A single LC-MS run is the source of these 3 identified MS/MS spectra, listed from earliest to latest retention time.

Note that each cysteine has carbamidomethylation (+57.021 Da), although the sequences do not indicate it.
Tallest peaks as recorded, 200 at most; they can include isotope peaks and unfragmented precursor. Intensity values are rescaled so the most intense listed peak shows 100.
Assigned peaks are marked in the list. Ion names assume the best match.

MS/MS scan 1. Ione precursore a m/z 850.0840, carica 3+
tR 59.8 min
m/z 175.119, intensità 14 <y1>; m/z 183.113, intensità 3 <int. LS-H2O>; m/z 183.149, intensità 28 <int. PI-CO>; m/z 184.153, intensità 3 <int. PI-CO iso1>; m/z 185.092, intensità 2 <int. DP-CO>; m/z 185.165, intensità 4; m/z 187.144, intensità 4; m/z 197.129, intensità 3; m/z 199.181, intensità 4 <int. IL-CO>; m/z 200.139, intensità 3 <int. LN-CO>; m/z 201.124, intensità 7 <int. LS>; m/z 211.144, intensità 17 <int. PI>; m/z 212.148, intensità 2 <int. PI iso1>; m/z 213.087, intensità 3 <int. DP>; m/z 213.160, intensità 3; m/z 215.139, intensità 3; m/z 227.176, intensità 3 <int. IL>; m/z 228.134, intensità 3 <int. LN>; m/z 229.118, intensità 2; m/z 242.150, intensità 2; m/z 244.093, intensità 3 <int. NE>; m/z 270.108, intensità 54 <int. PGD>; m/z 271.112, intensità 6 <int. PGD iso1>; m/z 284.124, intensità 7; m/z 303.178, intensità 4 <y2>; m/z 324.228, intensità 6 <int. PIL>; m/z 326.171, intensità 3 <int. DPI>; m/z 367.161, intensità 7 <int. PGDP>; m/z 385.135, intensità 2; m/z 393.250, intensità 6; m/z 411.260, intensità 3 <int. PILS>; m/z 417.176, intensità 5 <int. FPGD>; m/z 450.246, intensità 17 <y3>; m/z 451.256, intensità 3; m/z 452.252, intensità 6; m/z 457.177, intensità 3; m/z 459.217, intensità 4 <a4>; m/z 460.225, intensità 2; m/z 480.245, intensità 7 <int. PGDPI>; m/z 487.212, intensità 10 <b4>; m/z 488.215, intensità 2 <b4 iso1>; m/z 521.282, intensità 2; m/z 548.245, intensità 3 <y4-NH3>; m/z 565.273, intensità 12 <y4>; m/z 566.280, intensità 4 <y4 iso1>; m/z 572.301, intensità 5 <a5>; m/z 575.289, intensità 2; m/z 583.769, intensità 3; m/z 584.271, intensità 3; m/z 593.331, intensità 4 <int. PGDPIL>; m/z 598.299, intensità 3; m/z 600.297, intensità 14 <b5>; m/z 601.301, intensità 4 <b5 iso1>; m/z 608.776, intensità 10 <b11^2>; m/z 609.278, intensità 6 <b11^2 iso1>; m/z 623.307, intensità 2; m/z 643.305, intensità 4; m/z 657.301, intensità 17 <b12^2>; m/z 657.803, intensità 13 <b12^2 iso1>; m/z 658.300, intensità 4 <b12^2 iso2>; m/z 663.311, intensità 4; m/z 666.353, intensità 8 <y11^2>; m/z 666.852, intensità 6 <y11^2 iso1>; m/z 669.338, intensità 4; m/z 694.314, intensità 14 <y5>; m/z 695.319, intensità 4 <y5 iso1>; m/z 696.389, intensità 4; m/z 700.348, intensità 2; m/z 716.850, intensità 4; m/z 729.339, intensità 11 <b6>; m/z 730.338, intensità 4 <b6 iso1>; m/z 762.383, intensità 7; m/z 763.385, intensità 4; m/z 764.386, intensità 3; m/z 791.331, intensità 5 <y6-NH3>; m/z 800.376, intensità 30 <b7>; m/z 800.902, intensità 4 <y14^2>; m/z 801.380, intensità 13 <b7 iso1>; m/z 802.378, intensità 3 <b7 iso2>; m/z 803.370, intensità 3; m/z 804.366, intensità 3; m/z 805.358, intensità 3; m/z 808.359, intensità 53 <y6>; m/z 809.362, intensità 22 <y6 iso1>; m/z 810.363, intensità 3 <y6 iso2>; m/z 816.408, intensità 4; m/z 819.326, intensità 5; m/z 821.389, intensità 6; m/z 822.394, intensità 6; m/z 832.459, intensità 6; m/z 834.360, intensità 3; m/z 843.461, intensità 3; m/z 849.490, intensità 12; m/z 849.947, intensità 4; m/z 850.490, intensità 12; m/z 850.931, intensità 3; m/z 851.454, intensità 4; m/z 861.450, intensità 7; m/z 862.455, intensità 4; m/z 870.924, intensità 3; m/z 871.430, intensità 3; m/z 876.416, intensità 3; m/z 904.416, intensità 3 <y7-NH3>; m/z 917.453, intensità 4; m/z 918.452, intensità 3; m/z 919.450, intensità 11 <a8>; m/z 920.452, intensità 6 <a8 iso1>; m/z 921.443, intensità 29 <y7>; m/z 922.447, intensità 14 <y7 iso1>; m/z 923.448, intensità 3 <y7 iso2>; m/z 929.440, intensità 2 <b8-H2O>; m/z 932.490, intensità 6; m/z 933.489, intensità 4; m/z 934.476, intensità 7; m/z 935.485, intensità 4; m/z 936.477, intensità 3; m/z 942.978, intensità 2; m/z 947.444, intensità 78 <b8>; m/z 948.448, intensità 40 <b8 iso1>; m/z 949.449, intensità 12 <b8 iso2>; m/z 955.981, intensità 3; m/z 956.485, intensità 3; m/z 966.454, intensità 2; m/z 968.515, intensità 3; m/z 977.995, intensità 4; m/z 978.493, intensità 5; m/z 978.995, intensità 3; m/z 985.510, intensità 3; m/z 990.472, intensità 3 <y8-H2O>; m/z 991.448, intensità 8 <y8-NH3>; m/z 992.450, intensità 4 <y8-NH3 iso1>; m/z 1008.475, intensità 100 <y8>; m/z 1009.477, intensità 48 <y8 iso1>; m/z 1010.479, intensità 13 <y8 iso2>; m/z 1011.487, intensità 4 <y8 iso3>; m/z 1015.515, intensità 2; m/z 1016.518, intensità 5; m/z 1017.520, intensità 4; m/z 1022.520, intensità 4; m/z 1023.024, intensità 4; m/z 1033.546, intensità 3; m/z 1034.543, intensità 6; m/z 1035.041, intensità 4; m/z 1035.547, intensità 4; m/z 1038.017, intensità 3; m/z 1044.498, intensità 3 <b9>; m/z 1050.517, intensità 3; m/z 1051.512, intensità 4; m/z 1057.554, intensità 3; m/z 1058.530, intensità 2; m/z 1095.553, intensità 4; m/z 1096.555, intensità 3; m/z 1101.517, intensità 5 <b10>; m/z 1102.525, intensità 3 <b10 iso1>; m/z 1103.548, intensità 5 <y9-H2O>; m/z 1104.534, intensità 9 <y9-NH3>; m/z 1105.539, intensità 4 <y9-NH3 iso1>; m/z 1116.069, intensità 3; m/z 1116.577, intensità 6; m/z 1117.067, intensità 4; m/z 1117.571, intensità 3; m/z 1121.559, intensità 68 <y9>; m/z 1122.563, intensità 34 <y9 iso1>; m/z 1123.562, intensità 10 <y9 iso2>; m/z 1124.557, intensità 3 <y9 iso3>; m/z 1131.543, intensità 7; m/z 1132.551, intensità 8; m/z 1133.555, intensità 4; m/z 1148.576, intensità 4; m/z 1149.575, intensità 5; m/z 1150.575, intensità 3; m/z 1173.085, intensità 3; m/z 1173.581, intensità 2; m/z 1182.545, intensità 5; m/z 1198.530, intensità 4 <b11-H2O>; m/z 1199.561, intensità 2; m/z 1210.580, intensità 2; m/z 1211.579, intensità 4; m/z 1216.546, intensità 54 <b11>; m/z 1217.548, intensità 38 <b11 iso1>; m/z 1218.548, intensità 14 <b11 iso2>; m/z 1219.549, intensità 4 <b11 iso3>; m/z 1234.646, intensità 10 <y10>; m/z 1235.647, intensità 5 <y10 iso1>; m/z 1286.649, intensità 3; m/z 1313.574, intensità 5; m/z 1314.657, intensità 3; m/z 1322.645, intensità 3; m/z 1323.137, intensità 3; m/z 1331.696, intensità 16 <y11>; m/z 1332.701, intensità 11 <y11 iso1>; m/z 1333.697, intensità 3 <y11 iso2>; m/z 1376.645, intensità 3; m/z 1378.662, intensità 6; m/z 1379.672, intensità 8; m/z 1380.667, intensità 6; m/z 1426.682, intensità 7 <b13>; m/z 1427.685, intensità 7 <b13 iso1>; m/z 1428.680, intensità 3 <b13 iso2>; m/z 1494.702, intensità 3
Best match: MFAHIEAFPGDPILSLNEDFQR as its M+1 isotope
Conf.: 0.99
Mods: none; Molecular formula: C116H171N29O34S; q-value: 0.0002; From protein: Aspartate/tyrosine/aromatic aminotransferase (tyrB2, Q0K2A2)

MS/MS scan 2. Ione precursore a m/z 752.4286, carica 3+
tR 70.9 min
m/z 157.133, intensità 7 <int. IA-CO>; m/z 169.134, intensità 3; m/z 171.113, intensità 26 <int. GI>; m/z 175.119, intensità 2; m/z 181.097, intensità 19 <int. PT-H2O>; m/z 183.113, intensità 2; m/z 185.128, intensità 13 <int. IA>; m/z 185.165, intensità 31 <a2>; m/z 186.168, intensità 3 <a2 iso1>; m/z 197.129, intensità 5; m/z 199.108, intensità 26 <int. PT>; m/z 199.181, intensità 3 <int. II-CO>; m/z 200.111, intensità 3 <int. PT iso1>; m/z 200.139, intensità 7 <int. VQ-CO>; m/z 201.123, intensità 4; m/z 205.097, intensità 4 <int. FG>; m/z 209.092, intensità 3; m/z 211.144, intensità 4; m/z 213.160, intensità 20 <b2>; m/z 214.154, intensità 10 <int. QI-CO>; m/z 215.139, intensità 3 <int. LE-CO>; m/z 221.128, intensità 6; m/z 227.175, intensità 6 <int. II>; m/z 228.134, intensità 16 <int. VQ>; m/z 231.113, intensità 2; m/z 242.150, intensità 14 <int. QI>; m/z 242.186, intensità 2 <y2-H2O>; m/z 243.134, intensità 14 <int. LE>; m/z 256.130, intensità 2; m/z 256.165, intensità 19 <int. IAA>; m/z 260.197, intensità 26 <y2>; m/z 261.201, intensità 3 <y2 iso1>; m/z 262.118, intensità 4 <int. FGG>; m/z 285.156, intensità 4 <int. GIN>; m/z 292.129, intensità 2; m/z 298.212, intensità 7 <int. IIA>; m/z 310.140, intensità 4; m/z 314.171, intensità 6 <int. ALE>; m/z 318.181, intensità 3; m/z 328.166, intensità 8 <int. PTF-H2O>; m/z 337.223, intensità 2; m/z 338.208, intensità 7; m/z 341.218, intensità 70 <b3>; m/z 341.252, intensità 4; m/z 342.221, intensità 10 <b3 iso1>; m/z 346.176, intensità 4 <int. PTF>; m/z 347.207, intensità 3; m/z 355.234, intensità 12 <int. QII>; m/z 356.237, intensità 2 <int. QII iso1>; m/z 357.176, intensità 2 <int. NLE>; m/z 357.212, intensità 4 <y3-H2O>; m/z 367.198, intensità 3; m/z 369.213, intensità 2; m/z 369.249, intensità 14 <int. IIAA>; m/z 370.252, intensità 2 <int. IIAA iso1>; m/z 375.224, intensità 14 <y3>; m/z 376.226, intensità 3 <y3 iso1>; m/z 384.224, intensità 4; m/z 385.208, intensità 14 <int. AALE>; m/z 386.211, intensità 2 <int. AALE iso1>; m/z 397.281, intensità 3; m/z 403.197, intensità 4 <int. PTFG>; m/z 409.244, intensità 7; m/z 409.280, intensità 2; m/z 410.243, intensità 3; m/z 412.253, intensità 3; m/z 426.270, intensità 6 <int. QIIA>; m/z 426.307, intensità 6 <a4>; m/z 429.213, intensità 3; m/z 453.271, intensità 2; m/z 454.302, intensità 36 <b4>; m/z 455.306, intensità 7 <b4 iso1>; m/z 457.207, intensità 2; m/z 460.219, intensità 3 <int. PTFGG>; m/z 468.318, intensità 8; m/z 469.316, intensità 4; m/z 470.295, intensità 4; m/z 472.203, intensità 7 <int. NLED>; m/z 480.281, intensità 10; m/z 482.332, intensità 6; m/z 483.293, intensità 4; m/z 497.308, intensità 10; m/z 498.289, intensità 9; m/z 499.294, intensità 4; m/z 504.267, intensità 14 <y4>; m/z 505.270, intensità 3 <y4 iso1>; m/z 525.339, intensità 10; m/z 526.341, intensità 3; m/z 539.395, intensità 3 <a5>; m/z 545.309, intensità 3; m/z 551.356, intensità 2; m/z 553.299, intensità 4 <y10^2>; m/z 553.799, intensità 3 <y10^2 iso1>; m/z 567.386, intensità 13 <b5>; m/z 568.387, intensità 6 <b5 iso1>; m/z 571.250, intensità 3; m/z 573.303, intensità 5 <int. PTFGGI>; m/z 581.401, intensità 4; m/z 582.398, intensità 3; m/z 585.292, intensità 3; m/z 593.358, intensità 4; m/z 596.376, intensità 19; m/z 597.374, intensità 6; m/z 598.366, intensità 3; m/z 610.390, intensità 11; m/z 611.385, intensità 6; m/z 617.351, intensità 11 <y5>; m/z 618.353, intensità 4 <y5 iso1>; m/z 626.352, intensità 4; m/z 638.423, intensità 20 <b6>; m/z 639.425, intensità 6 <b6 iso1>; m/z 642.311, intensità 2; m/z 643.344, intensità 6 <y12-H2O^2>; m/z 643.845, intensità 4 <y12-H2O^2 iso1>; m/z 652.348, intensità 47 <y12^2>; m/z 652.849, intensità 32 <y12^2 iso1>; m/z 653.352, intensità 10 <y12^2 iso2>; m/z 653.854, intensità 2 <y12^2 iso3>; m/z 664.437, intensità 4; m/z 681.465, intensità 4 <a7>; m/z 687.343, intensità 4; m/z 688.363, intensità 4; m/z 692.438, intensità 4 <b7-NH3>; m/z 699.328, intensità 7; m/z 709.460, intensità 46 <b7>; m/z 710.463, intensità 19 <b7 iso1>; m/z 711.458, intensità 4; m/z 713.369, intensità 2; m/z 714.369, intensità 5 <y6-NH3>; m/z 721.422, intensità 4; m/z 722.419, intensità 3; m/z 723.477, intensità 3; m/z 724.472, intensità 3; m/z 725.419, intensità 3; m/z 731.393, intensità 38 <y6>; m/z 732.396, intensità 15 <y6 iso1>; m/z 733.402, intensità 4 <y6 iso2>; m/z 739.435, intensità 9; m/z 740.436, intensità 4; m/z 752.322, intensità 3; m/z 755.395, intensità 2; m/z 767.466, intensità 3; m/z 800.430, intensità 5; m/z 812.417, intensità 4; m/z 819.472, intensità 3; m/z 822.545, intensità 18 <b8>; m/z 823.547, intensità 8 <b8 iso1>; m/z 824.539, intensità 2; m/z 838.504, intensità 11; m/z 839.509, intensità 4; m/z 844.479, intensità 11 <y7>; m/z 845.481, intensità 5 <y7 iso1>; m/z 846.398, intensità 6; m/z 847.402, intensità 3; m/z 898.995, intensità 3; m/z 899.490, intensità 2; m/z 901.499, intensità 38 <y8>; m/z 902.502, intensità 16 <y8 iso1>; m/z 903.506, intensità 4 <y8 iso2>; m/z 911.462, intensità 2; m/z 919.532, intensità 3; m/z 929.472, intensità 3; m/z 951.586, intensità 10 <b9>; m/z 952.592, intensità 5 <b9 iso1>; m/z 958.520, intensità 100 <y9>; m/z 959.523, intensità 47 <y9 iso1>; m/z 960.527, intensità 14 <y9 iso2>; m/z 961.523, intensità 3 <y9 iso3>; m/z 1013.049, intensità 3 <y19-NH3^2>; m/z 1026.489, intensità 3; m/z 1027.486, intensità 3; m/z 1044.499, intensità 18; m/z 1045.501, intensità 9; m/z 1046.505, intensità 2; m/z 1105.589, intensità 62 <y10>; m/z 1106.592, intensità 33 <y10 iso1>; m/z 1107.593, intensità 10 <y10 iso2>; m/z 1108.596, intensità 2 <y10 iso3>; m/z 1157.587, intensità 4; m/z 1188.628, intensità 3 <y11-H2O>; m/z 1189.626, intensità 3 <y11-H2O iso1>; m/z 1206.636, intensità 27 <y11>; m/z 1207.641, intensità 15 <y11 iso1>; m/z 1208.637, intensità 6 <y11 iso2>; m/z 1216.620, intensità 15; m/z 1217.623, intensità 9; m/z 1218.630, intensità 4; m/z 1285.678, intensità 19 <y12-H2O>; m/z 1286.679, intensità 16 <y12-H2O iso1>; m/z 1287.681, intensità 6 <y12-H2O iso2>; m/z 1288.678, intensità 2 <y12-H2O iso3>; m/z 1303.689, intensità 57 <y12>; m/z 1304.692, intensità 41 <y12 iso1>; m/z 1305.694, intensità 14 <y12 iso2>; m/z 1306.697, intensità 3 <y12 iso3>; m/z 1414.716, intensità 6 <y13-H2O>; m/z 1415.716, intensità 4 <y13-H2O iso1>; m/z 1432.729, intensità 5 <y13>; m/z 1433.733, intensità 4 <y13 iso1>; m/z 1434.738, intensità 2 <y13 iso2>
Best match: LVQIIAALEPTFGGINLEDIK as its M+1 isotope
Conf.: 0.99
Mods: none; Molecular formula: C104H172N24O31; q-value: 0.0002; From protein: Malic enzyme (NAD-binding) (maeA, Q0K6Z3)

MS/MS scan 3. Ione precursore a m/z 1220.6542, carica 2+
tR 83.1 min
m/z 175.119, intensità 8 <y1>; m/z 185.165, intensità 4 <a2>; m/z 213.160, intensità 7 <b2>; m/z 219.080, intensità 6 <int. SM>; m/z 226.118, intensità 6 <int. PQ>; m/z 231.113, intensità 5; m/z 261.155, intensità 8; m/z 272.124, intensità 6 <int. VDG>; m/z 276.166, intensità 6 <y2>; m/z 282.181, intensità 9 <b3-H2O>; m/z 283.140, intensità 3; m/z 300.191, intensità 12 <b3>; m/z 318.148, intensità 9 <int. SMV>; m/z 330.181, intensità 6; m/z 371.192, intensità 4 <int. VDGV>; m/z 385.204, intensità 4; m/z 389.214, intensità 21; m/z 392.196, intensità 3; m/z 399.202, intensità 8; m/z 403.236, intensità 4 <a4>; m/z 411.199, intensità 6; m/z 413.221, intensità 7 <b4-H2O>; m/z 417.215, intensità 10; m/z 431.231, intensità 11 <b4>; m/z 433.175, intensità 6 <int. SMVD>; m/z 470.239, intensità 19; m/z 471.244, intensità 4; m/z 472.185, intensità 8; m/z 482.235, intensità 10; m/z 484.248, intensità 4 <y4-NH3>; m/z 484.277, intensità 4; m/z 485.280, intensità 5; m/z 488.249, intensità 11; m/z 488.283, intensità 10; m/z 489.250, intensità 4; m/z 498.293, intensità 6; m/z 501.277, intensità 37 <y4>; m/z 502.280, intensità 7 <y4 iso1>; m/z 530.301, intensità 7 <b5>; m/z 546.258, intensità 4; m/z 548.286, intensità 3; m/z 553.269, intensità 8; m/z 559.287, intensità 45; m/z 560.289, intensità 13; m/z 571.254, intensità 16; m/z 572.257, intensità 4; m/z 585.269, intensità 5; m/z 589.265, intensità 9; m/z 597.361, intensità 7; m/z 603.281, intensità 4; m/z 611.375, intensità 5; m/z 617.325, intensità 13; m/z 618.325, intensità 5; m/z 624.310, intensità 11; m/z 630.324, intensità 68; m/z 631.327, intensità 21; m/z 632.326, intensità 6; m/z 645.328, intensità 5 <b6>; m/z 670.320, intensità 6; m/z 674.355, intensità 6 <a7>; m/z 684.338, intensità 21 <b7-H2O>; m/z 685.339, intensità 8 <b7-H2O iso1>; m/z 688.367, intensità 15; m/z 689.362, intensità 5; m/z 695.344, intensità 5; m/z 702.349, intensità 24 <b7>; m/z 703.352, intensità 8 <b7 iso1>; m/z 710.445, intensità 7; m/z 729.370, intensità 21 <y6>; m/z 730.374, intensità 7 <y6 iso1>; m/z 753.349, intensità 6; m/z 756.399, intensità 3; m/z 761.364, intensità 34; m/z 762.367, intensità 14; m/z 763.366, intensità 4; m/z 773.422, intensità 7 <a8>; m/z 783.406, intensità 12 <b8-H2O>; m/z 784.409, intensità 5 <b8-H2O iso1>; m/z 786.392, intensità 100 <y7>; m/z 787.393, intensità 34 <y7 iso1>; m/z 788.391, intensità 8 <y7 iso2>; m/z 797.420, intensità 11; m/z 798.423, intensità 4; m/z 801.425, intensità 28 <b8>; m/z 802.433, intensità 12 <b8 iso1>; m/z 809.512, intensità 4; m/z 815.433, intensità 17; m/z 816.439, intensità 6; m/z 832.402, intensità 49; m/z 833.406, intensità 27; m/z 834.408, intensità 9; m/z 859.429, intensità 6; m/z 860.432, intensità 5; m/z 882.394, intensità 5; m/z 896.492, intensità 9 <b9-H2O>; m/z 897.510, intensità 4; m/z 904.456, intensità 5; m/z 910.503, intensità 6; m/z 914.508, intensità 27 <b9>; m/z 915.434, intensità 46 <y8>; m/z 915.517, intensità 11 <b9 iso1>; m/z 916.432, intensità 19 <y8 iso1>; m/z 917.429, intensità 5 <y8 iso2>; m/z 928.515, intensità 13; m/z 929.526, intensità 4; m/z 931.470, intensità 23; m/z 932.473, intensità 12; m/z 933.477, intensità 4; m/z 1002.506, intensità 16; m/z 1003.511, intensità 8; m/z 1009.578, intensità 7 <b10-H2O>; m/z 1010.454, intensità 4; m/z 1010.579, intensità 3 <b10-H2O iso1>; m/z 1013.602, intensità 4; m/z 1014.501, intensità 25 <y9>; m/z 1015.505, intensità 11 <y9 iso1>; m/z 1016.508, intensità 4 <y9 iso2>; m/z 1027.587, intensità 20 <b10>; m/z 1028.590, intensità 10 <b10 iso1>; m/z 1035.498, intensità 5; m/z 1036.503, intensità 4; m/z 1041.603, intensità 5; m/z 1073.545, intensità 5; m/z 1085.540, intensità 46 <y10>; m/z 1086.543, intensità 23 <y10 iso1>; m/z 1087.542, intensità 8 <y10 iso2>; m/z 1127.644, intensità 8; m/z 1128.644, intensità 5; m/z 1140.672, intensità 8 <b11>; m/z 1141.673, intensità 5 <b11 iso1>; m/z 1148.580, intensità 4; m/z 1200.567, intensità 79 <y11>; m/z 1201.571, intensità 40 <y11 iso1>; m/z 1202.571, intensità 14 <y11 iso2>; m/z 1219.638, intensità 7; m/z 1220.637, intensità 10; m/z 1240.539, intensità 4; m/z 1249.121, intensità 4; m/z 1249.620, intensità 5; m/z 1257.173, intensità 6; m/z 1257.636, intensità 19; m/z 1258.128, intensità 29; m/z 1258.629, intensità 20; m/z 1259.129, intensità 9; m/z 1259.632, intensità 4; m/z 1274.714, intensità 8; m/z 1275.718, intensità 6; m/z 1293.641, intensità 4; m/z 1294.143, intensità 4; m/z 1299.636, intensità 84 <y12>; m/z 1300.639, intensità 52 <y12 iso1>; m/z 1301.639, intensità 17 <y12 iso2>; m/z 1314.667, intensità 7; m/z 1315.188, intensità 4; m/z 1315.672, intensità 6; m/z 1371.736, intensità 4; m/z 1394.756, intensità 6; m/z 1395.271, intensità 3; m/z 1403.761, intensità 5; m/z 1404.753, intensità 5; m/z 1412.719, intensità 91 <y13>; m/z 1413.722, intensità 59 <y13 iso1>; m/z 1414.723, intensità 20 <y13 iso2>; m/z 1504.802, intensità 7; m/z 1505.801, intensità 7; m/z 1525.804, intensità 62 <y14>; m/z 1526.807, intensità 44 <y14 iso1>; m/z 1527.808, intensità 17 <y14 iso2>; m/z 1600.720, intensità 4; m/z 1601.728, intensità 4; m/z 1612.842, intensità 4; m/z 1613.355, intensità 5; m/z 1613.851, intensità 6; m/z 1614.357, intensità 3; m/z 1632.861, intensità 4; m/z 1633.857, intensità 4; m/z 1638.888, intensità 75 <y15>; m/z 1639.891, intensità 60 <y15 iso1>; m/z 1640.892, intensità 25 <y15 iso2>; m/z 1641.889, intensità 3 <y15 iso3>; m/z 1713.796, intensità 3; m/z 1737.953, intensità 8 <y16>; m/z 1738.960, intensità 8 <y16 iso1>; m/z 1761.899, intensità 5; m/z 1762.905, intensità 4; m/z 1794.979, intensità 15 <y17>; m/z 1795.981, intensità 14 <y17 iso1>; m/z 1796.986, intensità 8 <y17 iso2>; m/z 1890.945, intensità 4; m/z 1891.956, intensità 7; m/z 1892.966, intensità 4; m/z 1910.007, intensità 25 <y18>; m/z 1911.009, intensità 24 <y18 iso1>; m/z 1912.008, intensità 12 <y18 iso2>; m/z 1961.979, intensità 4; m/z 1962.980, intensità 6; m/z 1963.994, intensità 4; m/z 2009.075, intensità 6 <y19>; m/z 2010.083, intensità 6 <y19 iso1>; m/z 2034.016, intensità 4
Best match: VLSMVDGVLLLVDAVEGPMPQTR as its M+1 isotope
Conf.: 0.99
Mods: none; Molecular formula: C107H183N27O33S2; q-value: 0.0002; From protein: Large ribosomal subunit assembly factor BipA (typA, Q0K9D1)

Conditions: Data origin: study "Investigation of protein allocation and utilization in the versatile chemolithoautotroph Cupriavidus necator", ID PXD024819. The sample was taken from Cupriavidus necator H16. Conditions of this sample: strain: H16 (DSM 428); genome: GCA_000009285.2; material: whole cells; setting: chemostat steady state; medium: minimal medium, ammonium limitation (fructose carbon source); dilution rate: 0.20 per hour. The digest was prepared with trypsin. Instrument: Q Exactive HF, HCD.